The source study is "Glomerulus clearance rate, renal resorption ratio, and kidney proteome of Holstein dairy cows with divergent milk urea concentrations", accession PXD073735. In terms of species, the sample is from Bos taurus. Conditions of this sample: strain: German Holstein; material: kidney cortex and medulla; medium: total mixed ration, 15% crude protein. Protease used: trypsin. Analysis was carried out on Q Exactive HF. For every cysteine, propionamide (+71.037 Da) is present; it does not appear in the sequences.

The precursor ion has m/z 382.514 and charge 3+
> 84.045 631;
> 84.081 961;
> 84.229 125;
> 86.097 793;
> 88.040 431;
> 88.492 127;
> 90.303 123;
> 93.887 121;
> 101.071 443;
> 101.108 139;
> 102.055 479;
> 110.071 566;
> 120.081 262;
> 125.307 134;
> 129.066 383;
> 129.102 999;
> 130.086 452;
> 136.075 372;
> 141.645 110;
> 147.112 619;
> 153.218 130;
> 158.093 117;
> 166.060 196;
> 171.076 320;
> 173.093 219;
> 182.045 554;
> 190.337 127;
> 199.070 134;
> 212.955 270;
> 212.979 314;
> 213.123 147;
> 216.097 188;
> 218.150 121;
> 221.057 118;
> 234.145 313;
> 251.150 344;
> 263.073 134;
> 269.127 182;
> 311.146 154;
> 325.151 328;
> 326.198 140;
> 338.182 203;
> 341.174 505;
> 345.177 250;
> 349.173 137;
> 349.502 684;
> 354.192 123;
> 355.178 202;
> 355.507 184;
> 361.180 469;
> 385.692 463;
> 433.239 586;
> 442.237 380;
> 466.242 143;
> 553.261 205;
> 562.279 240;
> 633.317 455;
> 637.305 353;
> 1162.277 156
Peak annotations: 147.11 [y1 +K]; 234.15 [y2 +S]; 433.24 [y4 +AQ]; 562.28 [y5 +E]; 633.32 [y6 +A]; 385.69 [y7++ +H]; 442.24 [y8++ +L]; 263.07 [b2 +DM[Oxidation]]; 129.10 [y1-H2O]; 130.09 [y1-NH3]; 345.18 [y3-NH3]; 173.09 [y3-NH3++]; 199.07 [b2-CH4SO]; 88.04 [a1]; 361.18 [prec-CH4SO+++]; 84.05 [Imm-E-H2O]; 84.08 [Imm-K-NH3]; 86.10 [Imm-L/I]; 101.07 [Imm-Q]; 101.11 [Imm-K]; 102.06 [Imm-E]; 110.07 [Imm-H]
Match: DM[Oxidation]LHAEAQSK
Confidence in the match: 99%
Also possible: none
Theoretical neutral mass: 1144.5183 Da; Bond coverage: 7 of 9; Source protein: PDZ and LIM domain protein 2 (PDLIM2, Q3T0C8); Protein's organism: Bos taurus; Precursor neutral mass: 1144.520 Da